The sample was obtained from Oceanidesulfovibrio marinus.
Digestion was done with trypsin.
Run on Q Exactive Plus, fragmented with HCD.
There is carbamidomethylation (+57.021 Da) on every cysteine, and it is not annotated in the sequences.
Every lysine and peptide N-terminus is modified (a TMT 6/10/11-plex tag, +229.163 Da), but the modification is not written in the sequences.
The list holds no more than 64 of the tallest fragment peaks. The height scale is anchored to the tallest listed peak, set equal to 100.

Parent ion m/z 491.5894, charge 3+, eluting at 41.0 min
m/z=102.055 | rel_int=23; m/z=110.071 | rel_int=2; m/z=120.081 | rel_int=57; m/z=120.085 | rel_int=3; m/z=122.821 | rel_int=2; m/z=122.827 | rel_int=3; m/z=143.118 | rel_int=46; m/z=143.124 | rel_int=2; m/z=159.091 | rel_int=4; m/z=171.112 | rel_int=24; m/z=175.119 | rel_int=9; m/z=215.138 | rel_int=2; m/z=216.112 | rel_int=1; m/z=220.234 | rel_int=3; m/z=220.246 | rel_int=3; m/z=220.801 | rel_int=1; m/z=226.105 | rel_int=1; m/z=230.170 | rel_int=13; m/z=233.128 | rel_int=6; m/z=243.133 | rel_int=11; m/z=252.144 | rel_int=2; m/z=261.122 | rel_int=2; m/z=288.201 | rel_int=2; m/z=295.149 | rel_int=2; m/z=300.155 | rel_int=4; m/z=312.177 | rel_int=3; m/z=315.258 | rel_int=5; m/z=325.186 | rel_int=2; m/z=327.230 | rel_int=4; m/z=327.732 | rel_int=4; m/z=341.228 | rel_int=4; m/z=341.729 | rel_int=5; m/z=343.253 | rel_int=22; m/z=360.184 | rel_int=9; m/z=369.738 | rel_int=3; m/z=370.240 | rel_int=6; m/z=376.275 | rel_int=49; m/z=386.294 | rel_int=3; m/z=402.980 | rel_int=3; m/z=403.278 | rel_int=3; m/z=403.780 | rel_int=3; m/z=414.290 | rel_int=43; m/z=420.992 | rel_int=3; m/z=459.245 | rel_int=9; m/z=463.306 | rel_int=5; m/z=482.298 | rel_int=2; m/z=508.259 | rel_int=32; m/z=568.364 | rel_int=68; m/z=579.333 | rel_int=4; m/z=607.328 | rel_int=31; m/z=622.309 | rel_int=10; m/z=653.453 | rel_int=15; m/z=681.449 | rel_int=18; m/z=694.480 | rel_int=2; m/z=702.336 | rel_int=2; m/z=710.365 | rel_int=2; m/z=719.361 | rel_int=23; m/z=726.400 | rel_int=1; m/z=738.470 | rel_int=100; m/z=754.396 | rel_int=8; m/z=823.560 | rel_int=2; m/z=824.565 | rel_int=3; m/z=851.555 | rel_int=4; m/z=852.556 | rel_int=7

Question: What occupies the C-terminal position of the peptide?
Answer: R = arginine.

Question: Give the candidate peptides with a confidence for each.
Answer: YDVFPYFHR
Estimated confidence: near certain, 99%

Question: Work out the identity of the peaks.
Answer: 120.081 (imm. F) | 508.259 (b2) | 607.328 (b3) | 719.361 (y5) | 230.170 (tag ion) | 622.309 (y4) | 175.119 (y1) | 360.184 (y5²⁺) | 459.245 (y3) | 754.396 (b4) | 579.333 (a3) | 312.177 (y2) | 110.071 (imm. H) | 702.336 (y5-NH3) | 295.149 (y2-NH3) | 726.400 (a4)

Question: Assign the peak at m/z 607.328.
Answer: m/z 607.328 is assigned as b3, that is, the first 3 residues (YDV), charge 1+.